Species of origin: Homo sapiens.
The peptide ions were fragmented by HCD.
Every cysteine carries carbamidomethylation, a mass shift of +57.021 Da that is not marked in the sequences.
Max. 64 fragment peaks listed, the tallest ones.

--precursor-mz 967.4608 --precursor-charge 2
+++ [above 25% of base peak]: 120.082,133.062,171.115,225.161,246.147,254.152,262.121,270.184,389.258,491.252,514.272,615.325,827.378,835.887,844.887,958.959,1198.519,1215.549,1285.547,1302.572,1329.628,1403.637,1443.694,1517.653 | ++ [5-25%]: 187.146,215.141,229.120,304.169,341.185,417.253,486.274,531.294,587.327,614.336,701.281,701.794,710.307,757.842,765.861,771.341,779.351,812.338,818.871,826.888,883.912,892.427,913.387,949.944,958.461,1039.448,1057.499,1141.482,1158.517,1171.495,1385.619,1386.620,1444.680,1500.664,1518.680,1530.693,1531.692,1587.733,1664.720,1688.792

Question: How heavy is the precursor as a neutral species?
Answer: 1932.907 Da; that is (m/z − 1.00728) times 2.

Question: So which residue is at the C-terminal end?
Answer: That is asparagine (N).

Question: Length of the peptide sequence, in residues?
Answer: Residues: 20.

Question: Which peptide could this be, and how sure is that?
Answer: IGVFNTSGGSHSGQNSGTLN (0.99)

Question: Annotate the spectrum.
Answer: immonium F = 120.082; y1+ = 133.062; b2+ = 171.115; int(TL-CO) = 187.146; int(TL) = 215.141; y2-NH3+ = 229.120; y2+ = 246.147; int(FN) = 262.121; b3+ = 270.184; int(GVF) = 304.169; a4+ = 389.258; b4+ = 417.253; y5+ = 491.252; b5-NH3+ = 514.272; b5+ = 531.294; b6-H2O+ = 614.336; b6-NH3+ = 615.325; b16++ = 765.861; b18-H2O++ = 835.887; b18++ = 844.887; b19-H2O++ = 892.427; prec-H2O++ = 958.461; prec-NH3++ = 958.959; b11+ = 1057.499; y12-NH3+ = 1141.482; y12+ = 1158.517; y13-NH3+ = 1198.519; y13+ = 1215.549; y14-NH3+ = 1285.547; y14+ = 1302.572; b14+ = 1329.628; y15-H2O+ = 1385.619; y15-NH3+ = 1386.620; y15+ = 1403.637; b15+ = 1443.694; y16-NH3+ = 1500.664; y16+ = 1517.653; b16+ = 1530.693; b16+ isotope = 1531.692; b17+ = 1587.733; y17+ = 1664.720; b18+ = 1688.792

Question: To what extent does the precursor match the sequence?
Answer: By calculation the m/z is 967.4536, which means an error of +7.5 ppm.

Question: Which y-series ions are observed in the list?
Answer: y1, y2, y5, y12, y13, y14, y15, y16 and y17.